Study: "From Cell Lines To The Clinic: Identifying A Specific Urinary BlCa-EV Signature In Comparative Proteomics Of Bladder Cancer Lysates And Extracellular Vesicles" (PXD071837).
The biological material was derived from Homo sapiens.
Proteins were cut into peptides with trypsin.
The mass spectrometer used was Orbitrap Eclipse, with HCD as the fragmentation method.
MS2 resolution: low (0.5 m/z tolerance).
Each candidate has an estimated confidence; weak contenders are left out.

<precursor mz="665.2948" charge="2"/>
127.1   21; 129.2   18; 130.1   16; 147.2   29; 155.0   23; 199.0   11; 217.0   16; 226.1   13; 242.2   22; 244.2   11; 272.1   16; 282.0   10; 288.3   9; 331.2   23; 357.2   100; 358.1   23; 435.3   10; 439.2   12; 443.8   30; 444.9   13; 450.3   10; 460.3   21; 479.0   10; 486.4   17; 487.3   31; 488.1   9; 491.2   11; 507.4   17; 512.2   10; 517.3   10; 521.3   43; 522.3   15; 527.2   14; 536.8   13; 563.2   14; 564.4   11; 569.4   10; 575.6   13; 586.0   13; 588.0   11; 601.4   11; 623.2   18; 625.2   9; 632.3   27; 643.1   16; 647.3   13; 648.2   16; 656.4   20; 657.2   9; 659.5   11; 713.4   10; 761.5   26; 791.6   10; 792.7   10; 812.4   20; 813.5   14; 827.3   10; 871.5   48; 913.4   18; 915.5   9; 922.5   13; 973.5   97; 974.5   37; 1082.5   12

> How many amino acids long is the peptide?
Residues: 13.

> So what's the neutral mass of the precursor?
With 1.00728 as the proton mass, (m/z − 1.00728) × 2 = 1328.575 Da.

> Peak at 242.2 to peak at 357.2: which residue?
The step is 115.0; aspartate (D) has residue mass 115.0 and matches it.

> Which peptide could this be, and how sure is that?
PGSDPDEGDEALK (0.99)

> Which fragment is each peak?
b4 357.2, y9 973.5, y9 M+1 974.5, y9^2 487.3, y1 147.2, y6 632.3, y7 761.5, b4 M+1 358.1, b2 155.0, y3 331.2, b3 242.2, a2 127.1, y4 460.3, parent-18^2 656.4, y1-18 129.2, b6 569.4

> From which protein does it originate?
Inositol 1,4,5-trisphosphate-gated calcium channel ITPR2 (ITPR2, Q14571), residues 2128 to 2140.

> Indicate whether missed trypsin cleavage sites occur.
There are none.

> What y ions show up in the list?
y1, y3, y4, y6, y7 and y9.